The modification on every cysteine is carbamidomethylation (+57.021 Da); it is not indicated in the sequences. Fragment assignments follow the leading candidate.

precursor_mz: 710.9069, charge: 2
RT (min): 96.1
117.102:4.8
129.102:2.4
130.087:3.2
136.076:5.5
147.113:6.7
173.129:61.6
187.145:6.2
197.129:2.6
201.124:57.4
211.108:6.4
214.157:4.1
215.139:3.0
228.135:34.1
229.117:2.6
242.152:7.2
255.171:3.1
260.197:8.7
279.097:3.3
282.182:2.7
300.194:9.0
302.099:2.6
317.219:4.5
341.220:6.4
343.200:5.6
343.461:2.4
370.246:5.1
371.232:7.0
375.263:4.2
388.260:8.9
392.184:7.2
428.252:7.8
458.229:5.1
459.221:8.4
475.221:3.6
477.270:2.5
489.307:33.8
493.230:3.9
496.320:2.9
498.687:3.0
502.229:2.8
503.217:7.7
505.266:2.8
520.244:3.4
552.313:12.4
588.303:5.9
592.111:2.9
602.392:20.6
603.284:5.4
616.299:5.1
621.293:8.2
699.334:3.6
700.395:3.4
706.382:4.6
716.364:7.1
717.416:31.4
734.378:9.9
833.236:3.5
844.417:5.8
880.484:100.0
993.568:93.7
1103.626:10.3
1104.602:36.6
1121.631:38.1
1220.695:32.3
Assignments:
y1-H2O	129.102
y1-NH3	130.087
immonium Y	136.076
y1	147.113
a2	173.129
IT-CO internal	187.145
IT-H2O internal	197.129
b2	201.124
QL-CO internal	214.157
IT internal	215.139
VQ internal	228.135
QL internal	242.152
y2	260.197
YD internal	279.097
b3-H2O	282.182
b3	300.194
IVQ internal	341.220
ITQ internal	343.200
y3-H2O	370.246
y3-NH3	371.232
y3	388.260
LYD internal	392.184
b4	428.252
DITQ internal	458.229
y4	489.307
YDIT internal	493.230
LYDI internal	505.266
QLYD internal	520.244
y9-H2O^2	552.313
y5	602.392
y6-NH3	700.395
y6	717.416
y7	880.484
y8	993.568
y9-H2O	1103.626
y9-NH3	1104.602
y9	1121.631
y10	1220.695
Rank 1: SIVQLYDITQIK, 99%
Monoisotopic mass: 1419.7973 Da
Bond coverage: 10 of 11
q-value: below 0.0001
Precursor neutral mass: 1419.799 Da

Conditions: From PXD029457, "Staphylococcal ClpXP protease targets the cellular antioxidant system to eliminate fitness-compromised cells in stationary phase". Source species: Staphylococcus aureus. enzyme=trypsin. Mass spectrometer used: Orbitrap Fusion Lumos.